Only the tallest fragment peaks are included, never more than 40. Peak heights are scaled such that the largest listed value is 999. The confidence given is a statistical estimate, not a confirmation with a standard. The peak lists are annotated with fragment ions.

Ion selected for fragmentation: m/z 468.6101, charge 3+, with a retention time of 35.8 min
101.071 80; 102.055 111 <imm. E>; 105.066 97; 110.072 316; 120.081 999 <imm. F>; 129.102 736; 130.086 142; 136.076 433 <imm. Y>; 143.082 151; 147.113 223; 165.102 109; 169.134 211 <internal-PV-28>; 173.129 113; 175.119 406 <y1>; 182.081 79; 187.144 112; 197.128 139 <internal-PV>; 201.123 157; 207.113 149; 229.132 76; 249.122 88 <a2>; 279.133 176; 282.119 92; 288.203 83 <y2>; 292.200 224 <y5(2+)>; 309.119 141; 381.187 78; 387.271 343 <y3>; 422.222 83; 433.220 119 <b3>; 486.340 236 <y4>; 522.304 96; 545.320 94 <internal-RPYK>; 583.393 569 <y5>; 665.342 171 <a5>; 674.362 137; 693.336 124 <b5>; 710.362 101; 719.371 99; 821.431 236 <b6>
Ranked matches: {"FERPYKPVVIR": "99%"}
Precursor error: -0.0 ppm
Share of listed intensity explained: 56%
Bonds covered: 7 of 10
Source protein: Bifunctional arginine demethylase and lysyl-hydroxylase JMJD6 (JMJD6, Q9VD28)
Organism: Drosophila melanogaster
Order not shown by the fragments: F1-R3, P4-Y5

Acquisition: Species of origin: Drosophila melanogaster. Digestion: trypsin. Mass spectrometer Q Exactive, fragmentation HCD.